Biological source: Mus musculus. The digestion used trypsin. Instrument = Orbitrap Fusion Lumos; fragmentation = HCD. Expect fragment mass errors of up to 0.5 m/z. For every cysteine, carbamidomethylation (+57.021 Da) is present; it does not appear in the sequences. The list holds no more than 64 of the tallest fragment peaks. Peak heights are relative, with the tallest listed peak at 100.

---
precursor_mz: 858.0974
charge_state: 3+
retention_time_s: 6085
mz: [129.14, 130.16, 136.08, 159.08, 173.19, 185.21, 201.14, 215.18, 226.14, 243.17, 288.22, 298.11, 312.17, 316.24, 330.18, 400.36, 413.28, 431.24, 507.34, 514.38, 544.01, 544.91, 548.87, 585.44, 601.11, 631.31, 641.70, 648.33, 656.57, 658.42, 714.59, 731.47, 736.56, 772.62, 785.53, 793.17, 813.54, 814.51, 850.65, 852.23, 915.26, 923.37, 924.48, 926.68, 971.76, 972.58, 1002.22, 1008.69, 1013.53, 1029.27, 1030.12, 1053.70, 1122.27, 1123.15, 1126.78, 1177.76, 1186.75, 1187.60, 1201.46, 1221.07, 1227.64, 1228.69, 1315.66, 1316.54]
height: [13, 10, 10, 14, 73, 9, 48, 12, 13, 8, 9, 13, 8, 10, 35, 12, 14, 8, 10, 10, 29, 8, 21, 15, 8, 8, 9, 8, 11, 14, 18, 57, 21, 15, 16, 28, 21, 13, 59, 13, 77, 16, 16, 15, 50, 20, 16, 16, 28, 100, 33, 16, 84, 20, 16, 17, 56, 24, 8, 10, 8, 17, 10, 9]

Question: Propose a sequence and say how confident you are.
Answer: SIEWDLEDLDETISIVEANPRK, very strong

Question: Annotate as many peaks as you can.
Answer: 1029.27 [y18^2+] | 1122.27 [y19^2+] | 915.26 [y16^2+] | 173.19 [a2] | 850.65 [y15^2+] | 1186.75 [y20^2+] | 971.76 [y17^2+] | 201.14 [b2] | 330.18 [b3] | 1013.53 [y9] | 793.17 [y14^2+] | 813.54 [y7] | 736.56 [y13^2+] | 714.59 [y6] | 1177.76 [y20-H2O^2+] | 1126.78 [y10 or b20-H2O^2+] | 926.68 [y8] | 585.44 [y5] | 159.08 [W immonium] | 129.14 [y1-H2O] | 852.23 [p-H2O^3+] | 814.51 [y7 isotope] | 400.36 [y3] | 507.34 [y9^2+] | 514.38 [y4] | 1227.64 [y11] | 312.17 [b3-H2O] | 648.33 [y17^3+] | 631.31 [b5]

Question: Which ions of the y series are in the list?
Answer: y3, y4, y5, y6, y7, y8, y9, y11, y13, y14, y15, y16, y17, y18, y19 and y20.

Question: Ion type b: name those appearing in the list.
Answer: b2, b3 and b5.

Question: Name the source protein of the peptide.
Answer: Syntaxin-6 (Stx6, Q9JKK1), residues 56 to 77.

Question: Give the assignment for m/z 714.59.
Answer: You are looking at y6 at m/z 714.59, which corresponds to the last 6 residues (EANPRK), charge 1+.